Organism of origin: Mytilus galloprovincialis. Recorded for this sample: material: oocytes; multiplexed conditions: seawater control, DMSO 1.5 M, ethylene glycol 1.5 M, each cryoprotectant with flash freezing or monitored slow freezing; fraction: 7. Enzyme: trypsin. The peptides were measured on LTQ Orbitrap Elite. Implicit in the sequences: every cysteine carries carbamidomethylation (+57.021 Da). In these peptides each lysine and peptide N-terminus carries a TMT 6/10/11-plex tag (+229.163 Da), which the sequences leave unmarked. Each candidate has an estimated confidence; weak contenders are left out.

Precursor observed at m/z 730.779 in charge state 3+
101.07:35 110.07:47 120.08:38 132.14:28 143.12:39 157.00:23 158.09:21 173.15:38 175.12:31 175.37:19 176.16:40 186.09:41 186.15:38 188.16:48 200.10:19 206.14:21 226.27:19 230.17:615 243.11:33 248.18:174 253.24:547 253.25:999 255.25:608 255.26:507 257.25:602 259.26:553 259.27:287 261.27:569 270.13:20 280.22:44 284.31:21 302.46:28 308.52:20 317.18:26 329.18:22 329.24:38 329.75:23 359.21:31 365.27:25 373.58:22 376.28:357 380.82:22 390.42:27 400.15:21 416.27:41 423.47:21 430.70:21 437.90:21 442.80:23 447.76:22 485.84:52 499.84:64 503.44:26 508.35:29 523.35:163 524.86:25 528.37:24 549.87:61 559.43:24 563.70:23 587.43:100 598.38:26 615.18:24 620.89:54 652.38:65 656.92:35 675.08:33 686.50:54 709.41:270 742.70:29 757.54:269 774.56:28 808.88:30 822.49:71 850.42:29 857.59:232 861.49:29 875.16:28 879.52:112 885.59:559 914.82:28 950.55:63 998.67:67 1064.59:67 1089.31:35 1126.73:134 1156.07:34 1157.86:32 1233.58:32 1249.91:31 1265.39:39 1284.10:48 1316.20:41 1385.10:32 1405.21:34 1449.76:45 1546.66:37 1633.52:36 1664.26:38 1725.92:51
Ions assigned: imm. Q = 101.07, imm. F = 120.08, whole tag = 230.17, int NAG = 243.11, y1 = 376.28, b5^2 = 499.84, y2 = 523.35, a1 = 559.43, b1 = 587.43, b7^2 = 620.89, y3 = 652.38, b2 = 686.50, y4 = 709.41, b3 = 757.54, y5 = 822.49, a4 = 857.59, y6 = 879.52, b4 = 885.59, y7 = 950.55, b5 = 998.67, y8 = 1064.59, b6 = 1126.73
Candidate: KVAQIQNAGLGEFK 99%
Chemical formula: C91[13C]12H171N22[15N]3O26 | Calculated monoisotopic mass: 2189.3141 Da | Backbone bonds with an ion: 13 of 13 | Source protein: Pre-mRNA-splicing factor ISY1 (MGAL_10B088039, A0A8B6HJ73) | Protein positions: 57-70 | Protein's organism: Mytilus galloprovincialis